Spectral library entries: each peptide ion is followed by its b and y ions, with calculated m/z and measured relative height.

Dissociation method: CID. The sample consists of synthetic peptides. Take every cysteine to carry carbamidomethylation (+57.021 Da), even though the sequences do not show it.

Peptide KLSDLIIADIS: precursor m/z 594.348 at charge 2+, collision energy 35
pico 219.134 intens. 3 y2
pico 334.161 intens. 3 y3
pico 392.252 intens. 2 b7^2
pico 405.198 intens. 8 y4
pico 427.771 intens. 4 b8^2
pico 485.284 intens. 24 b9^2
pico 518.282 intens. 15 y5
pico 541.826 intens. 100 b10^2
pico 557.329 intens. 8 b5
pico 631.366 intens. 3 y6
pico 670.413 intens. 23 b6
pico 744.450 intens. 2 y7
pico 783.497 intens. 23 b7
pico 854.535 intens. 12 b8
pico 969.562 intens. 49 b9
pico 1082.646 intens. 4 b10

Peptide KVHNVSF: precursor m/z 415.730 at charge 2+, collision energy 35
pico 166.086 intens. 45 y1
pico 228.171 intens. 4 b2
pico 240.140 intens. 2 b4^2
pico 253.118 intens. 74 y2
pico 289.674 intens. 15 b5^2
pico 302.148 intens. 2 y5^2
pico 333.190 intens. 100 b6^2
pico 352.187 intens. 7 y3
pico 365.230 intens. 33 b3
pico 466.230 intens. 12 y4
pico 479.272 intens. 6 b4
pico 578.341 intens. 62 b5
pico 603.289 intens. 11 y5
pico 665.373 intens. 36 b6
pico 702.357 intens. 2 y6

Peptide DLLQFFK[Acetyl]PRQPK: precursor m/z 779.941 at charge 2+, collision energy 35
pico 229.118 intens. 4 b2
pico 244.166 intens. 4 y2
pico 342.202 intens. 7 b3
pico 372.224 intens. 1 y3
pico 398.245 intens. 1 y6^2
pico 470.261 intens. 4 b4
pico 471.780 intens. 1 y7^2
pico 528.325 intens. 3 y4
pico 545.314 intens. 7 y8^2
pico 609.343 intens. 20 y9^2
pico 617.329 intens. 11 b5
pico 625.378 intens. 100 y5
pico 658.362 intens. 2 b10^2
pico 665.885 intens. 28 y10^2
pico 706.888 intens. 3 b11^2
pico 722.427 intens. 42 y11^2
pico 764.398 intens. 7 b6
pico 795.484 intens. 33 y6
pico 934.503 intens. 16 b7
pico 942.552 intens. 50 y7
pico 1089.620 intens. 47 y8
pico 1187.657 intens. 7 b9
pico 1217.679 intens. 12 y9
pico 1315.716 intens. 20 b10
pico 1330.763 intens. 1 y10
pico 1412.769 intens. 1 b11

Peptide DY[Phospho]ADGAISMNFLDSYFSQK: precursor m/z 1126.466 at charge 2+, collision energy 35
pico 359.064 intens. 3 b2
pico 362.203 intens. 5 y3
pico 430.101 intens. 4 b3
pico 509.272 intens. 9 y4
pico 545.128 intens. 7 b4
pico 567.777 intens. 1 y9^2
pico 602.149 intens. 3 b5
pico 672.335 intens. 9 y5
pico 673.187 intens. 14 b6
pico 690.319 intens. 2 y11^2
pico 759.367 intens. 18 y6
pico 786.271 intens. 27 b7
pico 790.377 intens. 2 y13^2
pico 854.406 intens. 2 y15^2
pico 873.303 intens. 14 b8
pico 874.394 intens. 30 y7
pico 911.919 intens. 2 y16^2
pico 947.438 intens. 12 y17^2
pico 987.478 intens. 30 y8
pico 1004.343 intens. 11 b9
pico 1068.953 intens. 6 y18^2
pico 1118.386 intens. 2 b10
pico 1134.547 intens. 10 y9
pico 1248.589 intens. 30 y10
pico 1265.454 intens. 9 b11
pico 1378.538 intens. 11 b12
pico 1379.630 intens. 26 y11
pico 1466.662 intens. 100 y12
pico 1493.565 intens. 9 b13
pico 1579.746 intens. 26 y13
pico 1580.597 intens. 21 b14
pico 1650.783 intens. 4 y14
pico 1707.805 intens. 8 y15
pico 1743.661 intens. 5 b15
pico 1822.832 intens. 4 y16
pico 1890.729 intens. 6 b16
pico 1893.869 intens. 1 y17

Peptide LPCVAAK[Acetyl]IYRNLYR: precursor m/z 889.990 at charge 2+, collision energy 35
pico 338.182 intens. 18 y2
pico 371.175 intens. 38 b3
pico 391.715 intens. 3 b7^2
pico 448.257 intens. 1 b8^2
pico 451.266 intens. 15 y3
pico 470.243 intens. 20 b4
pico 499.283 intens. 23 y7^2
pico 529.789 intens. 7 b9^2
pico 541.280 intens. 14 b5
pico 565.309 intens. 64 y4
pico 584.335 intens. 17 y8^2
pico 607.839 intens. 10 b10^2
pico 612.317 intens. 17 b6
pico 619.854 intens. 15 y9^2
pico 655.372 intens. 16 y10^2
pico 664.861 intens. 60 b11^2
pico 704.907 intens. 59 y11^2
pico 721.410 intens. 21 y5
pico 782.423 intens. 47 b7
pico 784.922 intens. 58 y12^2
pico 802.935 intens. 7 b13^2
pico 833.448 intens. 81 y13^2
pico 884.474 intens. 4 y6
pico 895.507 intens. 10 b8
pico 997.558 intens. 16 y7
pico 1058.570 intens. 13 b9
pico 1167.663 intens. 10 y8
pico 1214.671 intens. 41 b10
pico 1238.700 intens. 10 y9
pico 1309.738 intens. 14 y10
pico 1328.714 intens. 25 b11
pico 1408.806 intens. 4 y11
pico 1441.798 intens. 31 b12
pico 1568.837 intens. 3 y12
pico 1604.862 intens. 100 b13

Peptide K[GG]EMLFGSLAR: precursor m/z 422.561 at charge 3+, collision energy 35
pico 175.119 intens. 5 y1
pico 180.124 intens. 5 y3^2
pico 186.598 intens. 2 b2^2
pico 223.640 intens. 8 y4^2
pico 246.156 intens. 23 y2
pico 252.150 intens. 20 y5^2
pico 308.660 intens. 10 b4^2
pico 325.685 intens. 42 y6^2
pico 359.240 intens. 31 y3
pico 372.188 intens. 6 b2
pico 382.227 intens. 55 y7^2
pico 410.705 intens. 42 b6^2
pico 446.272 intens. 22 y4
pico 447.747 intens. 6 y8^2
pico 454.221 intens. 18 b7^2
pico 503.294 intens. 100 y5
pico 510.763 intens. 22 b8^2
pico 512.268 intens. 10 y9^2
pico 546.281 intens. 5 b9^2
pico 616.312 intens. 89 b4
pico 650.362 intens. 13 y6
pico 763.446 intens. 19 y7
pico 820.402 intens. 3 b6
pico 907.434 intens. 1 b7

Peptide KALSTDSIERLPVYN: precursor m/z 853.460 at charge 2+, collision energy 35
pico 296.124 intens. 12 y2
pico 313.223 intens. 4 b3
pico 400.255 intens. 4 b4
pico 473.248 intens. 2 b9^2
pico 492.245 intens. 34 y4
pico 501.303 intens. 4 b5
pico 502.282 intens. 1 y8^2
pico 551.299 intens. 2 b10^2
pico 605.329 intens. 11 y5
pico 607.841 intens. 13 b11^2
pico 616.330 intens. 33 b6
pico 653.836 intens. 6 y11^2
pico 656.367 intens. 8 b12^2
pico 697.352 intens. 15 y12^2
pico 703.362 intens. 5 b7
pico 705.901 intens. 95 b13^2
pico 753.894 intens. 4 y13^2
pico 761.430 intens. 24 y6
pico 787.433 intens. 100 b14^2
pico 789.412 intens. 12 y14^2
pico 816.446 intens. 13 b8
pico 890.473 intens. 22 y7
pico 945.489 intens. 16 b9
pico 1003.557 intens. 8 y8
pico 1090.589 intens. 46 y9
pico 1101.590 intens. 21 b10
pico 1205.616 intens. 16 y10
pico 1214.674 intens. 81 b11
pico 1306.664 intens. 12 y11
pico 1311.727 intens. 1 b12
pico 1393.696 intens. 18 y12
pico 1410.795 intens. 11 b13
pico 1506.780 intens. 9 y13
pico 1573.858 intens. 2 b14
pico 1577.817 intens. 9 y14

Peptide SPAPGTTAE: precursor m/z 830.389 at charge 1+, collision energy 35
pico 256.129 intens. 2 b3
pico 410.203 intens. 5 b5
pico 511.251 intens. 2 b6
pico 575.267 intens. 100 y6
pico 612.299 intens. 5 b7
pico 646.304 intens. 20 y7
pico 683.336 intens. 10 b8
pico 743.357 intens. 1 y8

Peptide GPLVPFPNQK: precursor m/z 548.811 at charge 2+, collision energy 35
pico 268.166 intens. 11 b3
pico 365.698 intens. 2 y6^2
pico 367.234 intens. 34 b4
pico 486.267 intens. 2 y4
pico 520.300 intens. 1 y9^2
pico 611.355 intens. 2 b6
pico 730.388 intens. 100 y6
pico 829.457 intens. 4 y7
pico 942.541 intens. 1 y8

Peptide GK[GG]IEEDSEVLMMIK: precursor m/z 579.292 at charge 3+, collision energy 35
pico 207.129 intens. 1 b3^2
pico 260.197 intens. 12 y2
pico 261.643 intens. 17 y4^2
pico 271.650 intens. 5 b4^2
pico 300.167 intens. 23 b2
pico 318.185 intens. 11 y5^2
pico 336.172 intens. 2 b5^2
pico 367.719 intens. 21 y6^2
pico 391.237 intens. 26 y3
pico 393.685 intens. 8 b6^2
pico 413.251 intens. 21 b3
pico 432.240 intens. 7 y7^2
pico 437.201 intens. 12 b7^2
pico 475.756 intens. 9 y8^2
pico 501.722 intens. 40 b8^2
pico 522.278 intens. 100 y4
pico 533.270 intens. 9 y9^2
pico 542.293 intens. 58 b4
pico 551.257 intens. 93 b9^2
pico 597.791 intens. 5 y10^2
pico 607.799 intens. 34 b10^2
pico 635.362 intens. 83 y5
pico 662.312 intens. 8 y11^2
pico 671.336 intens. 18 b5
pico 673.319 intens. 37 b11^2
pico 718.854 intens. 39 y12^2
pico 734.430 intens. 67 y6
pico 738.839 intens. 47 b12^2
pico 786.363 intens. 26 b6
pico 795.381 intens. 67 b13^2
pico 839.923 intens. 7 y13^2
pico 863.473 intens. 15 y7
pico 873.395 intens. 13 b7
pico 950.505 intens. 2 y8
pico 1002.437 intens. 14 b8
pico 1101.506 intens. 7 b9
pico 1214.590 intens. 1 b10

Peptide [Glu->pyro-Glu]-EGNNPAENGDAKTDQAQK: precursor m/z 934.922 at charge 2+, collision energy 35
pico 275.171 intens. 1 y2
pico 283.104 intens. 2 b3
pico 346.208 intens. 7 y3
pico 397.147 intens. 40 b4
pico 474.267 intens. 28 y4
pico 494.199 intens. 48 b5
pico 531.265 intens. 3 y10^2
pico 565.237 intens. 29 b6
pico 588.286 intens. 4 y11^2
pico 589.294 intens. 13 y5
pico 590.255 intens. 3 b12^2
pico 652.807 intens. 4 y12^2
pico 688.326 intens. 2 y13^2
pico 690.342 intens. 47 y6
pico 694.279 intens. 23 b7
pico 698.292 intens. 3 b14^2
pico 736.852 intens. 88 y14^2
pico 762.321 intens. 1 b15^2
pico 793.874 intens. 10 y15^2
pico 797.840 intens. 7 b16^2
pico 808.322 intens. 3 b8
pico 818.437 intens. 26 y7
pico 850.895 intens. 3 y16^2
pico 861.869 intens. 2 b17^2
pico 865.344 intens. 9 b9
pico 889.474 intens. 100 y8
pico 980.370 intens. 4 b10
pico 1004.501 intens. 11 y9
pico 1051.408 intens. 4 b11
pico 1061.522 intens. 64 y10
pico 1175.565 intens. 74 y11
pico 1280.550 intens. 8 b13
pico 1304.608 intens. 25 y12
pico 1375.645 intens. 7 y13
pico 1395.577 intens. 49 b14
pico 1472.698 intens. 10 y14
pico 1523.636 intens. 5 b15
pico 1594.673 intens. 4 b16
pico 1722.731 intens. 6 b17

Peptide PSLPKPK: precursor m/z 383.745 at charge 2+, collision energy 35
pico 147.113 intens. 1 y1
pico 185.092 intens. 29 b2
pico 244.166 intens. 16 y2
pico 291.702 intens. 2 y5^2
pico 298.176 intens. 24 b3
pico 310.692 intens. 3 b6^2
pico 372.261 intens. 6 y3
pico 469.313 intens. 100 y4
pico 523.324 intens. 7 b5
pico 582.397 intens. 44 y5
pico 620.377 intens. 2 b6
pico 669.429 intens. 36 y6

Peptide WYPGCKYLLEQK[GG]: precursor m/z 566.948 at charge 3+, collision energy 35
pico 259.632 intens. 2 y3^2
pico 261.156 intens. 2 y1
pico 350.150 intens. 9 b2
pico 478.210 intens. 1 b7^2
pico 518.257 intens. 2 y3
pico 534.752 intens. 1 b8^2
pico 631.341 intens. 2 y4
pico 675.348 intens. 100 y10^2
pico 719.845 intens. 1 b11^2
pico 756.879 intens. 1 y11^2